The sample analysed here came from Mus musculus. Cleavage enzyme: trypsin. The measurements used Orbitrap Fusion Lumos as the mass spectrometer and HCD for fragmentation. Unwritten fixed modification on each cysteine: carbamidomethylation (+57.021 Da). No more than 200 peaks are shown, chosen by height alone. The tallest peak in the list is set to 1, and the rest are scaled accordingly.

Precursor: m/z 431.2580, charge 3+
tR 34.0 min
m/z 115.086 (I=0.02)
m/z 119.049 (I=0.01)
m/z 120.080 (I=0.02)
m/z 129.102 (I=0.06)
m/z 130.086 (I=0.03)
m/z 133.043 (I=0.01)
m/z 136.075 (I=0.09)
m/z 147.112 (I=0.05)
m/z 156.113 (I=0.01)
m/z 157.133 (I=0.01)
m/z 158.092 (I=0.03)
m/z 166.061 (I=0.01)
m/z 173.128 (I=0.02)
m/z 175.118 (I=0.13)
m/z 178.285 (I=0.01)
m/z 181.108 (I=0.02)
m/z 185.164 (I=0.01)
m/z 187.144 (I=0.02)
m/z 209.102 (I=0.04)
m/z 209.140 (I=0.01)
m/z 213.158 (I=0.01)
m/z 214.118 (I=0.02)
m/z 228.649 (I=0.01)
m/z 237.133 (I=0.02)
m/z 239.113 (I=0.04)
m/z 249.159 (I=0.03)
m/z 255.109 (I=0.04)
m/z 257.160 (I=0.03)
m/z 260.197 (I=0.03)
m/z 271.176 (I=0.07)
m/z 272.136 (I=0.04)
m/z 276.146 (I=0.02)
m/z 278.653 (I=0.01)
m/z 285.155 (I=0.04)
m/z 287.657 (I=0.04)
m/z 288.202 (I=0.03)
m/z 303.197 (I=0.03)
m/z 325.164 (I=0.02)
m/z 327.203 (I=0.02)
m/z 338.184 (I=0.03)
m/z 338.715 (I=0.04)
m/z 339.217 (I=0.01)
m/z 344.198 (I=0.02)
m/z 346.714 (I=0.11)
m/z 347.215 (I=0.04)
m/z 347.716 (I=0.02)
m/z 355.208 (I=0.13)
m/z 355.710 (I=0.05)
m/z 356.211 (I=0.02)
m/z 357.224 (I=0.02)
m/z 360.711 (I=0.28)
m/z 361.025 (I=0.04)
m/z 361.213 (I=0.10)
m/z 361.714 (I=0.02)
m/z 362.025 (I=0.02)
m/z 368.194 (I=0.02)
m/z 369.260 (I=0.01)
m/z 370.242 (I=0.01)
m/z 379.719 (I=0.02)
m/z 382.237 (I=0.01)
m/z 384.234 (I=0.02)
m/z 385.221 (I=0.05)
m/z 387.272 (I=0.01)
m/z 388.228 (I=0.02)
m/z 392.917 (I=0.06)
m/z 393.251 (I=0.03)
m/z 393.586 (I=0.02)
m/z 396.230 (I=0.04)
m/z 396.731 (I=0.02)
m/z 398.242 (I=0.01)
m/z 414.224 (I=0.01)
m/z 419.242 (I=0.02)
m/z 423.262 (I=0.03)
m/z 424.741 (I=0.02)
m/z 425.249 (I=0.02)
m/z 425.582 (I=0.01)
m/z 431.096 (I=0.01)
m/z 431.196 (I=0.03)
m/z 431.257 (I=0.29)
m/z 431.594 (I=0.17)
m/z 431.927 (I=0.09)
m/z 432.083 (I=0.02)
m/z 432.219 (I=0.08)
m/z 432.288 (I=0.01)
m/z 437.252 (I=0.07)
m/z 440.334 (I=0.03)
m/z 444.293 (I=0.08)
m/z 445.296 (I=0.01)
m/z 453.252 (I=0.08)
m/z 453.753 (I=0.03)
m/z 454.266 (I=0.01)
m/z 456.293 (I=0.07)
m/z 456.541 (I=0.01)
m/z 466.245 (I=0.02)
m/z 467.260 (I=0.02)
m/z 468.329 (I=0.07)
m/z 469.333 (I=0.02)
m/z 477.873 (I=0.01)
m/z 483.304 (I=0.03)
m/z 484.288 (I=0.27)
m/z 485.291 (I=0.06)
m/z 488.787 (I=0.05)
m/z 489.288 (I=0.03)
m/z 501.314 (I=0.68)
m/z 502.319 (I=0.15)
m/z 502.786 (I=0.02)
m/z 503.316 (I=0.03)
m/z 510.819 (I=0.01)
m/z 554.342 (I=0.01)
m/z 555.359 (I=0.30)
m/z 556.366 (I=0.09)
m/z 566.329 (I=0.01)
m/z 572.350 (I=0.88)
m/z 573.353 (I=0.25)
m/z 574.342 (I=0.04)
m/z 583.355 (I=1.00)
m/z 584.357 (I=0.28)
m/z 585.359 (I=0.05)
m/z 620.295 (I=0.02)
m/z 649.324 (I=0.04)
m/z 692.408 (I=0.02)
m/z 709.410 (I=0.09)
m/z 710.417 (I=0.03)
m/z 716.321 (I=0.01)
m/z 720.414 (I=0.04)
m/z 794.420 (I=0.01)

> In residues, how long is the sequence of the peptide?
Length: 12 residues.

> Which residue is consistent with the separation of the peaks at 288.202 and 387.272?
The spacing of 99.070 matches valine (V), whose residue mass is 99.068.

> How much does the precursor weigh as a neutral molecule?
1290.752 Da, found by subtracting 1.00728 from the m/z and multiplying the difference by 3.

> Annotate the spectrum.
158.092,y1-NH3
175.118,y1
181.108,int(HA-CO)
185.164,int(IV-CO)
209.102,int(HA)
209.140,int(VH-CO)
213.158,int(IV)
214.118,int(GGV)
237.133,int(VH)
255.109,b2-NH3
271.176,y2-NH3
272.136,b2
285.155,int(AGGV)
288.202,y2
327.203,int(GGVI)
355.208,y7²⁺
355.710,y7²⁺ isotope
356.211,y7²⁺ 2nd isotope
357.224,a3
360.711,b6²⁺
361.213,b6²⁺ isotope
361.714,b6²⁺ 2nd isotope
368.194,b3-NH3
369.260,y3-H2O
370.242,y3-NH3
385.221,b3
387.272,y3
392.917,y11³⁺
393.251,y11³⁺ isotope
393.586,y11³⁺ 2nd isotope
396.230,b7²⁺
396.731,b7²⁺ isotope
424.741,b8²⁺
431.257,prec³⁺
431.594,prec³⁺ isotope
431.927,prec³⁺ 2nd isotope
444.293,y4
445.296,y4 isotope
453.252,b9²⁺
453.753,b9²⁺ isotope
456.293,a4
467.260,b4-NH3
468.329,int(RIVV)
469.333,int(RIVV) isotope
484.288,b4
485.291,b4 isotope
501.314,y5
502.319,y5 isotope
502.786,b10²⁺
510.819,y10²⁺
555.359,a5
556.366,a5 isotope
566.329,b5-NH3
572.350,y6
573.353,y6 isotope
583.355,b5
584.357,b5 isotope
585.359,b5 2nd isotope
709.410,y7
710.417,y7 isotope
720.414,b6

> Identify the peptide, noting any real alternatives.
1. DRIVVHAGGVIR (prob. 99%)
Looks chimeric with: HTVVHLACM(ox)CHSFHYIK, 5+, precursor 432.01. Ions: y1 147.112, b2 239.113, y2 260.197, b3 338.184, y3 423.262, b4 437.252, y6 794.420